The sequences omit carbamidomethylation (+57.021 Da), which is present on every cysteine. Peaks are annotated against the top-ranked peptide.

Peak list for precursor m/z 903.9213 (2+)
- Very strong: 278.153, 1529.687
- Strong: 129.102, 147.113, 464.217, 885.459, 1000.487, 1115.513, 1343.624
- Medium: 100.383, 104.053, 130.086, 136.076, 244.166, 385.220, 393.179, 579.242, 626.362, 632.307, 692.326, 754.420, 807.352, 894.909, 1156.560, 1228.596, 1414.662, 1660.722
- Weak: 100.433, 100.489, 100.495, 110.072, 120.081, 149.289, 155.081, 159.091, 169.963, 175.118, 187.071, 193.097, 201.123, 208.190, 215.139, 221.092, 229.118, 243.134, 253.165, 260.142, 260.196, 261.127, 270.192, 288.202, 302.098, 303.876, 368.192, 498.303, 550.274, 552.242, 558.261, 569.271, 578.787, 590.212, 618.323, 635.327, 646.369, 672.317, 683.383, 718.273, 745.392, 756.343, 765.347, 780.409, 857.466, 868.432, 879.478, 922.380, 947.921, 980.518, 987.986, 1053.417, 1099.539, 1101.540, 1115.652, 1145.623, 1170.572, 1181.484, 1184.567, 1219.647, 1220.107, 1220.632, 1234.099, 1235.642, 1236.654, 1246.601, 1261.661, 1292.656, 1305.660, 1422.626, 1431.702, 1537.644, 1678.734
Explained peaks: {"y1 +K": 147.113, "y2 +M": 278.153, "y3 +D": 393.179, "y4 +A": 464.217, "y5 +D": 579.242, "y6 +L": 692.326, "y7 +D": 807.352, "y8 +D": 922.380, "y9 +M": 1053.417, "y11 +GA": 1181.484, "y13 +LQ": 1422.626, "y14 +D": 1537.644, "b2 +LR": 270.192, "b3 +D": 385.220, "b4 +L": 498.303, "b5 +Q": 626.362, "b6 +G": 683.383, "b7 +A": 754.420, "b8 +M": 885.459, "b9 +D": 1000.487, "b10 +D": 1115.513, "b10^2": 558.261, "b11 +L": 1228.596, "b12 +D": 1343.624, "b12^2": 672.317, "b13 +A": 1414.662, "b14 +D": 1529.687, "b14^2": 765.347, "b15 +M": 1660.722, "y1-H2O": 129.102, "y1-NH3": 130.086, "y2-H2O": 260.142, "y2-NH3": 261.127, "b2-NH3": 253.165, "b3-NH3": 368.192, "b8-NH3": 868.432, "b14-H2O^2": 756.343, "a8": 857.466, "precursor-H2O^2": 894.909, "int. DA": 187.071, "int. DL-CO": 201.123, "int. DL": 229.118, "int. DAD": 302.098, "Imm-M": 104.053}
Peptide call: LRDLQGAMDDLDADMK
Reliability: firm
Calculated mass: 1805.8288 Da
Precursor mass error: -0.4 ppm
Matched intensity: 76%
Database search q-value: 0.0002
From protein: Utrophin (UTRN, P46939)
Species: Homo sapiens
Residues whose order the peaks leave open: L1-R2

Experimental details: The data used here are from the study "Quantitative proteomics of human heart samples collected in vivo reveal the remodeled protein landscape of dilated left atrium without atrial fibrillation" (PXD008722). The biological material was derived from Homo sapiens. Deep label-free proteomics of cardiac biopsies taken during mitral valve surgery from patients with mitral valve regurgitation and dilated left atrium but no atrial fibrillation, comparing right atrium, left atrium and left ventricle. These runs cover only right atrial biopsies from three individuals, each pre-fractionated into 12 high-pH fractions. Recorded for this sample: material: right atrium biopsy; clinical group: mitral valve regurgitation; fraction: 1. enzyme=trypsin. Note that the data were acquired on Q Exactive with HCD fragmentation.